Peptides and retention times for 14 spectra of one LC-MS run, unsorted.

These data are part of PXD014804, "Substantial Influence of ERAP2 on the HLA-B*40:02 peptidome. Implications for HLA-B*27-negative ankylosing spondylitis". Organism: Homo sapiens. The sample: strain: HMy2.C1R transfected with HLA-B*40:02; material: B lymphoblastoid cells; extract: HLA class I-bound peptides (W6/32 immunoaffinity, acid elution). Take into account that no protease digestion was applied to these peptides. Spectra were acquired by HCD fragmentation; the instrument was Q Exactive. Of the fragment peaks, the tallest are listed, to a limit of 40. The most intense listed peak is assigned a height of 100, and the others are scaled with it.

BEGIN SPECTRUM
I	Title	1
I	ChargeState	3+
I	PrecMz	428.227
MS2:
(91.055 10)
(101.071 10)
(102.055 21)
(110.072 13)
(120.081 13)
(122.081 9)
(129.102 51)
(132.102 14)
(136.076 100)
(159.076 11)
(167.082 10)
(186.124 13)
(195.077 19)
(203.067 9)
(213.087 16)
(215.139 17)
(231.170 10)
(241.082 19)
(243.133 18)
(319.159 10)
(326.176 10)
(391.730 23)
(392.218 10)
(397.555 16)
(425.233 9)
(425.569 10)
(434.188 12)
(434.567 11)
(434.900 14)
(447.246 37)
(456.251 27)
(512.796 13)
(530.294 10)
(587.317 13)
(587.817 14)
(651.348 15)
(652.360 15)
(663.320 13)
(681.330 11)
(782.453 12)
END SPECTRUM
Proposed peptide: EEIEATKNHVL
Conf.: high
Fragment assignments: 102.055 [a_1]; 110.072 [H immonium]; 132.102 [y_1]; 231.170 [y_2]; 241.082 [b_2-H2O]; 391.730 [y_7(2+)]; 447.246 [y_8-H2O(2+)]; 456.251 [y_8(2+)]; 512.796 [y_9(2+)]; 782.453 [y_7]
tR = 41.9 min

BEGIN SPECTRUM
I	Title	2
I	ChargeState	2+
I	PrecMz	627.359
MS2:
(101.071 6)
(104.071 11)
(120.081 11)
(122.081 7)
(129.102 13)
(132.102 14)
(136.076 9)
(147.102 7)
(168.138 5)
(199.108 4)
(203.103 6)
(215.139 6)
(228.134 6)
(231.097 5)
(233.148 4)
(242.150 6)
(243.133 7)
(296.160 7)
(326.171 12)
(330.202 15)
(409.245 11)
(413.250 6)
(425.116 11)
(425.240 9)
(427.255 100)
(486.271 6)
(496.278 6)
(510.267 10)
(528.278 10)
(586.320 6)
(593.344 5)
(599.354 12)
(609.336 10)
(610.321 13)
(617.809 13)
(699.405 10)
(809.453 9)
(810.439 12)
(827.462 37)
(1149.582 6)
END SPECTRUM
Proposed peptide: KEQSLLQPPTL
Conf.: high
Fragment assignments: 101.071 [Q immonium]; 132.102 [y_1]; 199.108 [internal-PT]; 215.139 [y_2-H2O]; 233.148 [y_2]; 242.150 [internal-LQ]; 296.160 [internal-PPT]; 330.202 [y_3]; 409.245 [y_4-H2O]; 427.255 [y_4]; 586.320 [b_5]; 699.405 [b_6]; 809.453 [b_7-H2O]; 810.439 [b_7-NH3]; 827.462 [b_7]
tR = 75.0 min

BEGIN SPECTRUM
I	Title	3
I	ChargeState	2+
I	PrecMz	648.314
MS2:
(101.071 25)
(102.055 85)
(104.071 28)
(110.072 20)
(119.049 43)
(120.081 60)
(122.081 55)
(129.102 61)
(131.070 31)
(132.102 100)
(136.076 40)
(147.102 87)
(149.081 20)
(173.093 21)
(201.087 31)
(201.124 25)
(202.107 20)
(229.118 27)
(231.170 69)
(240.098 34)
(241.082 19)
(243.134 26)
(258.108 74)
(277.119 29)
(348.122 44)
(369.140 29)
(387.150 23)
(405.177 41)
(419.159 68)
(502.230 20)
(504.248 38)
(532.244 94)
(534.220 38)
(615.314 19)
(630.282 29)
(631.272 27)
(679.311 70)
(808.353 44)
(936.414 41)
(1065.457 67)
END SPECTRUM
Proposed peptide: AEM[Oxidation]ALFEQEVL
Conf.: high
Fragment assignments: 101.071 [Q immonium]; 102.055 [E immonium]; 120.081 [F immonium]; 132.102 [y_1]; 173.093 [a_2]; 201.087 [b_2]; 201.124 [internal-EV-CO]; 229.118 [internal-EV]; 231.170 [y_2]; 240.098 [internal-EQ-H2O]; 258.108 [internal-EQ]; 277.119 [internal-FE]; 348.122 [b_3]; 369.140 [internal-EQE-H2O]; 387.150 [internal-EQE]; 405.177 [internal-FEQ]; 419.159 [b_4]; 504.248 [a_5]; 532.244 [b_5]; 534.220 [internal-FEQE]; 615.314 [b_6-CH4SO]; 679.311 [b_6]; 808.353 [b_7]; 936.414 [b_8]; 1065.457 [b_9]
tR = 89.0 min

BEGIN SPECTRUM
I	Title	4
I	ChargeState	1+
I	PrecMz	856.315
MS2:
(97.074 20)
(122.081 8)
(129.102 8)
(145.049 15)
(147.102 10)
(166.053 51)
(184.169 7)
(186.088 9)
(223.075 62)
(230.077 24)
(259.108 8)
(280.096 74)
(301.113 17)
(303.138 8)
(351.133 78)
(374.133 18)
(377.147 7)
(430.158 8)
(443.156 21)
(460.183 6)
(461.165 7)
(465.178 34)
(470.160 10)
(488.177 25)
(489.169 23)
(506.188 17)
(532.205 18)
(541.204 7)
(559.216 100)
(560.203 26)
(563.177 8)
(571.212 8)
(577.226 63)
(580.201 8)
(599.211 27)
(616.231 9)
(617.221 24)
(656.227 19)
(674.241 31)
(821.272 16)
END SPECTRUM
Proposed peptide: EFDNAGGM[Oxidation]
Conf.: high
Fragment assignments: 166.053 [y_1]; 186.088 [internal-NA]; 223.075 [y_2]; 230.077 [internal-DN]; 280.096 [y_3]; 301.113 [internal-DNA]; 351.133 [y_4]; 377.147 [internal-FDN]; 465.178 [y_5]; 488.177 [b_4-H2O]; 506.188 [b_4]; 559.216 [b_5-H2O]; 560.203 [b_5-NH3]; 563.177 [y_6-NH3]; 577.226 [b_5]; 580.201 [y_6]; 616.231 [b_6-H2O]; 617.221 [b_6-NH3]; 674.241 [b_7-NH3]
tR = 28.9 min

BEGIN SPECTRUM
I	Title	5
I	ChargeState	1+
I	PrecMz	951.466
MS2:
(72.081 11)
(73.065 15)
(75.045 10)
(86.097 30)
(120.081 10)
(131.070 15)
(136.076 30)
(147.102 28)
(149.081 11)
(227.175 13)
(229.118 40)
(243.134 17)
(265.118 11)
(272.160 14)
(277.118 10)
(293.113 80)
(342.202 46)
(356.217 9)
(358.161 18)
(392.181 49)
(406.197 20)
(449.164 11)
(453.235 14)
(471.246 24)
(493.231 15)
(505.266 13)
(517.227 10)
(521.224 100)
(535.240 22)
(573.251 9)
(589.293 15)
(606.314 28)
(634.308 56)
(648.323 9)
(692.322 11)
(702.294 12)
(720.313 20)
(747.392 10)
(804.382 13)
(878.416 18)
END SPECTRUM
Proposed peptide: YEVEILDA
Conf.: high
Fragment assignments: 72.081 [V immonium]; 86.097 [L/I immonium]; 136.076 [Y immonium]; 227.175 [internal-IL]; 229.118 [internal-EV]; 243.134 [internal-EI]; 265.118 [a_2]; 293.113 [b_2]; 342.202 [internal-VEI]; 356.217 [internal-EIL]; 358.161 [internal-EVE]; 392.181 [b_3]; 471.246 [internal-EVEI]; 493.231 [a_4]; 521.224 [b_4]; 606.314 [a_5]; 634.308 [b_5]; 747.392 [b_6]
tR = 80.2 min

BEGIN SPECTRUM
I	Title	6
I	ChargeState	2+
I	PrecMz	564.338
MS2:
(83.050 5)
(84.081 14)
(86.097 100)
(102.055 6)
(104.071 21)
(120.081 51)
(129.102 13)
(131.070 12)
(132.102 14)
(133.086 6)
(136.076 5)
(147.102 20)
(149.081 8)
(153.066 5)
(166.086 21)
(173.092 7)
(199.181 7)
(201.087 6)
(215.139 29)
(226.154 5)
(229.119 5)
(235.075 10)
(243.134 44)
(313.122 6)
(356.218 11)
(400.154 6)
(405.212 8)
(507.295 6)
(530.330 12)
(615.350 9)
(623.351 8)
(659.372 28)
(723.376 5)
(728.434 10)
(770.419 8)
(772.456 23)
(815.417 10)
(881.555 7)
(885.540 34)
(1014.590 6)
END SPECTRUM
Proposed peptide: LELIELREL
Conf.: high
Fragment assignments: 86.097 [L/I immonium]; 102.055 [E immonium]; 132.102 [y_1]; 215.139 [a_2]; 243.134 [b_2]; 356.218 [b_3]; 530.330 [y_4]; 659.372 [y_5]; 772.456 [y_6]; 885.540 [y_7]; 1014.590 [y_8]
Probable co-eluting peptide: KEFPLLSM[Oxidation]F, 2+, precursor 564.29. Ions: 166.086 [y_1]; 313.122 [y_2]; 400.154 [y_3]; 405.212 [b_3]; 615.350 [b_5]; 723.376 [y_6]; 728.434 [b_6]
tR = 95.6 min

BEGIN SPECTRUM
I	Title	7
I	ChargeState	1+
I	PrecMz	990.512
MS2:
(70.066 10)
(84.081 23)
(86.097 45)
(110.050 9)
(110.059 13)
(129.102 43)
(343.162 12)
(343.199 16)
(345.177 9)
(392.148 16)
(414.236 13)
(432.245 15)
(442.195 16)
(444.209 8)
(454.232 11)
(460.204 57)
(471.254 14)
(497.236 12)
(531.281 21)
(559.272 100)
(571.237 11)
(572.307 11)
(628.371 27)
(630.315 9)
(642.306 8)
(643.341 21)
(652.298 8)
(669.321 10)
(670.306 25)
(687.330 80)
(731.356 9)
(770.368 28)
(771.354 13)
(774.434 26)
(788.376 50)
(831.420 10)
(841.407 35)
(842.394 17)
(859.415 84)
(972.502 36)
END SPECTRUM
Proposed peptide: SEKDVQTAL
Conf.: high
Fragment assignments: 84.081 [K-NH3 immonium]; 86.097 [L/I immonium]; 343.162 [internal-DVQ]; 343.199 [internal-KDV]; 345.177 [b_3]; 414.236 [y_4-H2O]; 432.245 [y_4]; 442.195 [b_4-H2O]; 444.209 [internal-DVQT]; 460.204 [b_4]; 471.254 [internal-KDVQ]; 531.281 [a_5]; 559.272 [b_5]; 669.321 [b_6-H2O]; 670.306 [b_6-NH3]; 687.330 [b_6]; 770.368 [b_7-H2O]; 771.354 [b_7-NH3]; 774.434 [y_7]; 788.376 [b_7]; 831.420 [a_8]; 841.407 [b_8-H2O]; 842.394 [b_8-NH3]; 859.415 [b_8]; 972.502 [prec-H2O]
tR = 38.3 min

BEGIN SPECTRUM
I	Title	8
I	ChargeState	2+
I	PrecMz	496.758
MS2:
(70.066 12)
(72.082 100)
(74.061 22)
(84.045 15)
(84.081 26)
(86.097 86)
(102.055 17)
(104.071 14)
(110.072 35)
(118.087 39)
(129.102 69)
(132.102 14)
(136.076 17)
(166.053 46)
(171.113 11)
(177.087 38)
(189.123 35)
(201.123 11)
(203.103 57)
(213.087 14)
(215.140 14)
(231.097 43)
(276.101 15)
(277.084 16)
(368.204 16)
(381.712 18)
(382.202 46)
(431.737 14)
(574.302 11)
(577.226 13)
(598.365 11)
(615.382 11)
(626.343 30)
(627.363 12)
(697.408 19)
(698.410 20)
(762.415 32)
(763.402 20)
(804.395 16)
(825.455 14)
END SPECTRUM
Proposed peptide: TEM[Oxidation]QAKVAV
Conf.: high
Fragment assignments: 72.082 [V immonium]; 74.061 [a_1]; 84.045 [E-H2O immonium]; 84.081 [K-NH3 immonium]; 102.055 [E immonium]; 118.087 [y_1]; 171.113 [y_2-H2O]; 189.123 [y_2]; 203.103 [a_2]; 213.087 [b_2-H2O]; 231.097 [b_2]; 381.712 [y_7(2+)]; 577.226 [b_5]; 615.382 [y_6]; 762.415 [y_7]; 804.395 [b_7]
tR = 30.7 min

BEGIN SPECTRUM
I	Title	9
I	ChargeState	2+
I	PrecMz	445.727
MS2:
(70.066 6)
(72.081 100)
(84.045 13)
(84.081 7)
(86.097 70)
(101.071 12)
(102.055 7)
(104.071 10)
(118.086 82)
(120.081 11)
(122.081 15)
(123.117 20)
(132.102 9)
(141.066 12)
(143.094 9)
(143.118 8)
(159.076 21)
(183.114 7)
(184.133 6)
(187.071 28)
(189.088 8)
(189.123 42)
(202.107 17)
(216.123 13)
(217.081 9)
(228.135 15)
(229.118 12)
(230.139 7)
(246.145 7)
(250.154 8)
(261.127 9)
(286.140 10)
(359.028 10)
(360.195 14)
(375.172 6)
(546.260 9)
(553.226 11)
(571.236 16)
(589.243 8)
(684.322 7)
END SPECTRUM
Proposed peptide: SEDGSLLAV
Conf.: high
Fragment assignments: 72.081 [V immonium]; 84.045 [E-H2O immonium]; 86.097 [L/I immonium]; 102.055 [E immonium]; 118.086 [y_1]; 189.088 [a_2]; 189.123 [y_2]; 217.081 [b_2]; 571.236 [b_6-H2O]; 589.243 [b_6]; 684.322 [b_7-H2O]
tR = 71.8 min

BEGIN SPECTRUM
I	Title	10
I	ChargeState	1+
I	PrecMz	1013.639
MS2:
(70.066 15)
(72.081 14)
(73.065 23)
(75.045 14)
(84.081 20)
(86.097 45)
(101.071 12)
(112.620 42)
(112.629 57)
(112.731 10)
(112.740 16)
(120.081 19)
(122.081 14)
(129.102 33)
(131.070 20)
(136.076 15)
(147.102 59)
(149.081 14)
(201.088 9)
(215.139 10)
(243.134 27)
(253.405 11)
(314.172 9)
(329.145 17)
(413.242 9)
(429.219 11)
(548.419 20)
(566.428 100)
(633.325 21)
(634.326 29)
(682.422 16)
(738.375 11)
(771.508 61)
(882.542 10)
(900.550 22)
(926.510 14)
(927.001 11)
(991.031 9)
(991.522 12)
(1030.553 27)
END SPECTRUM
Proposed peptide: IEALVRTVL
Conf.: high
Fragment assignments: 72.081 [V immonium]; 86.097 [L/I immonium]; 215.139 [a_2]; 243.134 [b_2]; 314.172 [b_3]; 413.242 [internal-EALV]; 682.422 [b_6]; 771.508 [y_7]; 882.542 [b_8]; 900.550 [y_8]
tR = 75.1 min

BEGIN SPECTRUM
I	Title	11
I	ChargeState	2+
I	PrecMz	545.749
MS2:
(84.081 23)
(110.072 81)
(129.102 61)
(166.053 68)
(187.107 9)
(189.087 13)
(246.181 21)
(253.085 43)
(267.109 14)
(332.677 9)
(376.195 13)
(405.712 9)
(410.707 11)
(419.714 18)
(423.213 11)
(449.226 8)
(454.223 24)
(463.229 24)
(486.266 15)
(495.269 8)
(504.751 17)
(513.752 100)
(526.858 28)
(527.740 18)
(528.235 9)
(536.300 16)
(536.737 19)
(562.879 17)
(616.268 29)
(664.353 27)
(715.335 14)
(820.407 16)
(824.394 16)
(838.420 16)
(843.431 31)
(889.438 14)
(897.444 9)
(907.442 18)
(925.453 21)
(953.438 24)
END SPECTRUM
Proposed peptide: HERIQSSSM[Oxidation]
Conf.: high
Fragment assignments: 110.072 [H immonium]; 166.053 [y_1]; 189.087 [y_2-CH4SO]; 253.085 [y_2]; 267.109 [b_2]; 332.677 [b_5(2+)]; 376.195 [b_6(2+)]; 410.707 [b_7-H2O(2+)]; 419.714 [b_7(2+)]; 423.213 [b_3]; 454.223 [b_8-H2O(2+)]; 463.229 [b_8(2+)]; 513.752 [prec-CH4SO(2+)]; 536.300 [b_4]; 664.353 [b_5]; 820.407 [b_7-H2O]; 824.394 [y_7]; 838.420 [b_7]; 889.438 [y_8-CH4SO]; 907.442 [b_8-H2O]; 925.453 [b_8]; 953.438 [y_8]
tR = 11.2 min

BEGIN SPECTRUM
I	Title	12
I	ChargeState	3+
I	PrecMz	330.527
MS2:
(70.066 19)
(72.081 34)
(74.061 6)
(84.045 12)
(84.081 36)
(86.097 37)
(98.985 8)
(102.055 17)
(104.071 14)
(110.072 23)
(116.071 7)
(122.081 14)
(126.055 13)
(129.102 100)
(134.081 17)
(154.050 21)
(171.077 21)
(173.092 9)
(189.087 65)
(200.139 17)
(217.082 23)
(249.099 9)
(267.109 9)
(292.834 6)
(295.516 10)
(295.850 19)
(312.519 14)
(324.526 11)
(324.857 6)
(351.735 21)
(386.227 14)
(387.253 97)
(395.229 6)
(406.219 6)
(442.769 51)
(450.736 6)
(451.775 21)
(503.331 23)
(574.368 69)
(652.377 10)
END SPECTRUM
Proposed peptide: SEAKASKRL
Conf.: fairly high
Fragment assignments: 84.045 [E-H2O immonium]; 84.081 [K-NH3 immonium]; 86.097 [L/I immonium]; 102.055 [E immonium]; 189.087 [a_2]; 200.139 [y_3-NH3(2+)]; 217.082 [b_2]; 324.526 [prec-H2O(3+)]; 324.857 [prec-NH3(3+)]; 351.735 [y_6(2+)]; 387.253 [y_7(2+)]; 442.769 [y_8-H2O(2+)]; 451.775 [y_8(2+)]; 503.331 [y_4]; 574.368 [y_5]
tR = 10.3 min

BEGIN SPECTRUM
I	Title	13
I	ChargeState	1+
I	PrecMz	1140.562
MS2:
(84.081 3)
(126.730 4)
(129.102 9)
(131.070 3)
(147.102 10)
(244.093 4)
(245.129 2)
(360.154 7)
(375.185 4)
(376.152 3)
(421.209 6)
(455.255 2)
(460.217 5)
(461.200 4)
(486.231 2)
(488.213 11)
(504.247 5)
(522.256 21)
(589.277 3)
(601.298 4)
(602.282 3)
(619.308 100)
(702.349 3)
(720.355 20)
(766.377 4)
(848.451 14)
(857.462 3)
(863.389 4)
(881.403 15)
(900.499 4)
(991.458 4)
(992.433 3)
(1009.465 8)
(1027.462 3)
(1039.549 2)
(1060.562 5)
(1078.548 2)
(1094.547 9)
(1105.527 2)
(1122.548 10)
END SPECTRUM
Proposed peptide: YEKTPFDQL
Conf.: high
Fragment assignments: 84.081 [K-NH3 immonium]; 244.093 [internal-DQ]; 245.129 [internal-PF]; 360.154 [internal-PFD]; 375.185 [y_3]; 421.209 [b_3]; 461.200 [internal-TPFD]; 488.213 [internal-PFDQ]; 504.247 [b_4-H2O]; 522.256 [b_4]; 601.298 [b_5-H2O]; 602.282 [b_5-NH3]; 619.308 [b_5]; 702.349 [y_6-H2O]; 720.355 [y_6]; 766.377 [b_6]; 848.451 [y_7]; 863.389 [b_7-H2O]; 881.403 [b_7]; 991.458 [b_8-H2O]; 992.433 [b_8-NH3]; 1009.465 [b_8]; 1122.548 [prec-H2O]
tR = 69.5 min

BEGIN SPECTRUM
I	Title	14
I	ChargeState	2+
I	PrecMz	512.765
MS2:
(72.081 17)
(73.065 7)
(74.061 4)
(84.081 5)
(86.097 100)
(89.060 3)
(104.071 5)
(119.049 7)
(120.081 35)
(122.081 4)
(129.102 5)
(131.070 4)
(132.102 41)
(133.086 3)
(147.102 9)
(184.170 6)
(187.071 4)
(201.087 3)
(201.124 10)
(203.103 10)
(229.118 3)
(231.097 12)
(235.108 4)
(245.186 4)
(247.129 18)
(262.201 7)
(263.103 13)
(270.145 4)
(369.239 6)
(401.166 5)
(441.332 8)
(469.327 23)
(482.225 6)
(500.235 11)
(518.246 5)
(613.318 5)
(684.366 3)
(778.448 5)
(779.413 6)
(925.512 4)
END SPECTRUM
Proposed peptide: TETSVIFDI
Conf.: high
Fragment assignments: 72.081 [V immonium]; 74.061 [a_1]; 86.097 [L/I immonium]; 120.081 [F immonium]; 132.102 [y_1]; 203.103 [a_2]; 229.118 [y_2-H2O]; 231.097 [b_2]; 235.108 [internal-FD-CO]; 247.129 [y_2]; 263.103 [internal-FD]; 401.166 [b_4-H2O]; 500.235 [b_5-H2O]; 518.246 [b_5]; 613.318 [b_6-H2O]
tR = 97.5 min